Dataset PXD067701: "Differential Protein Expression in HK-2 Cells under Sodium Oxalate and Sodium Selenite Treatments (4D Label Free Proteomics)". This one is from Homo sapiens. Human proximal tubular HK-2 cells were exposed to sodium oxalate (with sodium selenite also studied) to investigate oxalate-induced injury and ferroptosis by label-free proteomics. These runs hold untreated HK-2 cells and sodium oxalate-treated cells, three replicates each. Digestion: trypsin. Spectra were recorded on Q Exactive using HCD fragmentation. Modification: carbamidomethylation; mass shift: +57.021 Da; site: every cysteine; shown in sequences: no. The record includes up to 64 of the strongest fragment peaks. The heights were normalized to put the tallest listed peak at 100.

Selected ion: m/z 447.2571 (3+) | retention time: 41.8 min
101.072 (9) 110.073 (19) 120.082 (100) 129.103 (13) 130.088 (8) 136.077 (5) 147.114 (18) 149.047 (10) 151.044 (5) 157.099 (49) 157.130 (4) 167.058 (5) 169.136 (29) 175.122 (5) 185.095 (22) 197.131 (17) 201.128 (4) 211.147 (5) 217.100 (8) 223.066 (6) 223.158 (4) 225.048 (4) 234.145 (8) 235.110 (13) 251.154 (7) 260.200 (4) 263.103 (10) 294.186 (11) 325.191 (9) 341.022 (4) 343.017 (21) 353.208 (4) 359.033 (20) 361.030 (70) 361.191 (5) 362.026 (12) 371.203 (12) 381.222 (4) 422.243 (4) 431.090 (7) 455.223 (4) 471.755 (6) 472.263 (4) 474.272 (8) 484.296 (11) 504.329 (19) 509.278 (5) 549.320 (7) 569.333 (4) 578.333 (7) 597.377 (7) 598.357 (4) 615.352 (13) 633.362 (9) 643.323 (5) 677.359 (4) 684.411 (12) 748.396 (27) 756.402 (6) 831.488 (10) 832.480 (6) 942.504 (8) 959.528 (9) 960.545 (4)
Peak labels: 147.114 y1 +K | 234.145 y2 +S | 371.203 y3 +H | 484.296 y4 +L | 597.377 y5 +L | 684.411 y6 +S | 831.488 y7 +F | 959.528 y8 +Q | 578.333 y10²⁺ +PV | 185.095 b2 +SP | 381.222 b4 +PV | 509.278 b5 +Q | 129.103 y1-H2O | 130.088 y1-NH3 | 942.504 y8-NH3 | 471.755 y8-NH3²⁺ | 569.333 y10-H2O²⁺ | 157.099 a2 | 169.136 PV-CO internal | 197.131 PV internal | 217.100 FS-H2O internal | 223.158 LH-CO internal | 235.110 FS internal | 251.154 LH internal | 294.186 PPV internal | 325.191 PVQ internal | 422.243 PPVQ internal | 472.263 PVQF internal | 101.072 Q immonium | 110.073 H immonium | 120.082 F immonium
Sequence: SPPVQFSLLHSK (99%)
Mods: none | Elemental formula: C62H98N16O17 | Theoretical neutral mass: 1338.7296 Da | Intensity explained: 58% | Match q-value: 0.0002 | Source protein: AP-2 complex subunit alpha-1 (AP2A1, O95782) | Protein positions: 518-529 | Taxon: Homo sapiens | Observed mass: 1338.749 Da